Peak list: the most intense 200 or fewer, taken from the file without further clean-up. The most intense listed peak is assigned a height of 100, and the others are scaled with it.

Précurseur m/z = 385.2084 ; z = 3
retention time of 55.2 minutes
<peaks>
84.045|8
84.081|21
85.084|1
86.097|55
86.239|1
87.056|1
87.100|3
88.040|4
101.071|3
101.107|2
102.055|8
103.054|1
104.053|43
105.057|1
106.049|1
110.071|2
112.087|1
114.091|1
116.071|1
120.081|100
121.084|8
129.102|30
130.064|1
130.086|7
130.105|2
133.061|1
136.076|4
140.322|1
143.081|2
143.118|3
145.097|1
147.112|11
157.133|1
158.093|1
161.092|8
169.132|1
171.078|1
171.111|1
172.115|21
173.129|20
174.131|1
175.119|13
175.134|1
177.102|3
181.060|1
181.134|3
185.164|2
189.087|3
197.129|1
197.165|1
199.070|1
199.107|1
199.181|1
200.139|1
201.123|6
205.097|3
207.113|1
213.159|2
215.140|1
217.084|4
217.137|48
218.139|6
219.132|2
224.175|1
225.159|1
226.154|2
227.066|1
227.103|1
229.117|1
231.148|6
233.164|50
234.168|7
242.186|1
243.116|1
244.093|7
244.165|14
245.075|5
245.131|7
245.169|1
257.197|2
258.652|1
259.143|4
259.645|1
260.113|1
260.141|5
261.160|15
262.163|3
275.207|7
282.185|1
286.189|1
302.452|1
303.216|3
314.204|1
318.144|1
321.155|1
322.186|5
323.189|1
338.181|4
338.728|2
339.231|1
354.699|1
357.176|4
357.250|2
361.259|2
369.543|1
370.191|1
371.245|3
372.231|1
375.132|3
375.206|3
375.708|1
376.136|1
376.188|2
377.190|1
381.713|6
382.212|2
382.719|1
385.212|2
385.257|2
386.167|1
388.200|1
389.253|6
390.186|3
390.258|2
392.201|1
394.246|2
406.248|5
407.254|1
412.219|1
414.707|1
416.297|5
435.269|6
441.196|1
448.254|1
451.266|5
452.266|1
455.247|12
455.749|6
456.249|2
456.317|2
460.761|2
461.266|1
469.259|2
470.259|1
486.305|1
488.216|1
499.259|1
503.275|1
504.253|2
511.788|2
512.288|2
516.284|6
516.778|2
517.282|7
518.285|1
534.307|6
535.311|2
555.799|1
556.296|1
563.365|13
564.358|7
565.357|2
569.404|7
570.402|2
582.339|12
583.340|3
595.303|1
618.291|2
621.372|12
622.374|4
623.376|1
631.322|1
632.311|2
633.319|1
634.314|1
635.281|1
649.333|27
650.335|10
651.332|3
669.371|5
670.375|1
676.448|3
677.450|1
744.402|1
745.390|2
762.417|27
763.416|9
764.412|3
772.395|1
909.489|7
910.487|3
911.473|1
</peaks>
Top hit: MLFLDQMKK - 99%
Modified residues: none
Chemical formula: C52H88N12O13S2
Precursor error: -0.1 ppm
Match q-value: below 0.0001
Source protein: W2 domain-containing protein (100115368, A0A7M7LUF7)
Stretches of unproven order: none
Interpreted peaks:
| m/z | ion |
|---|---|
| 84.045 | immonium Q-NH3 |
| 84.081 | immonium K-NH3 |
| 85.084 | immonium K-NH3 isotope |
| 86.097 | immonium L/I |
| 87.100 | immonium L/I isotope |
| 88.040 | immonium D |
| 101.071 | immonium Q |
| 101.107 | immonium K |
| 104.053 | immonium M |
| 105.057 | immonium M isotope |
| 120.081 | immonium F |
| 121.084 | immonium F isotope |
| 129.102 | y1-H2O |
| 130.086 | y1-NH3 |
| 130.105 | y1-H2O isotope |
| 147.112 | y1 |
| 201.123 | LD-CO internal |
| 217.137 | a2 |
| 218.139 | a2 isotope |
| 229.117 | LD internal |
| 233.164 | LF-CO internal |
| 234.168 | LF-CO internal isotope |
| 244.093 | DQ internal |
| 245.131 | b2 |
| 257.197 | y2-H2O |
| 259.143 | y4-NH3 2+ |
| 259.645 | y4-NH3 2+ isotope |
| 260.141 | MK internal |
| 261.160 | LF internal |
| 262.163 | LF internal isotope |
| 275.207 | y2 |
| 357.176 | LDQ internal |
| 375.132 | DQM internal |
| 376.136 | DQM internal isotope |
| 376.188 | FLD internal |
| 377.190 | FLD internal isotope |
| 381.713 | y6 2+ |
| 382.212 | y6 2+ isotope |
| 388.200 | QMK internal |
| 392.201 | b3 |
| 406.248 | y3 |
| 407.254 | y3 isotope |
| 455.247 | y7 2+ |
| 455.749 | y7 2+ isotope |
| 456.249 | y7 2+ 2nd isotope |
| 488.216 | LDQM internal |
| 503.275 | y8-NH3 2+ |
| 504.253 | b8 2+ |
| 511.788 | y8 2+ |
| 512.288 | y8 2+ isotope |
| 517.282 | y4-NH3 |
| 518.285 | y4-NH3 isotope |
| 534.307 | y4 |
| 535.311 | y4 isotope |
| 631.322 | y5-H2O |
| 632.311 | y5-NH3 |
| 633.319 | y5-NH3 isotope |
| 649.333 | y5 |
| 650.335 | y5 isotope |
| 744.402 | y6-H2O |
| 745.390 | y6-NH3 |
| 762.417 | y6 |
| 763.416 | y6 isotope |
| 909.489 | y7 |
| 910.487 | y7 isotope |

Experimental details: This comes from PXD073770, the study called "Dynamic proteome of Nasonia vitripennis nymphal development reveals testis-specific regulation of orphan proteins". Sample: Nasonia vitripennis. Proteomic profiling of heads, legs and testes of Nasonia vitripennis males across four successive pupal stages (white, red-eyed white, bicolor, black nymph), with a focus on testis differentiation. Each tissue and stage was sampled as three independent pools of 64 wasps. Protein cleavage by trypsin. Recorded on Q Exactive HF.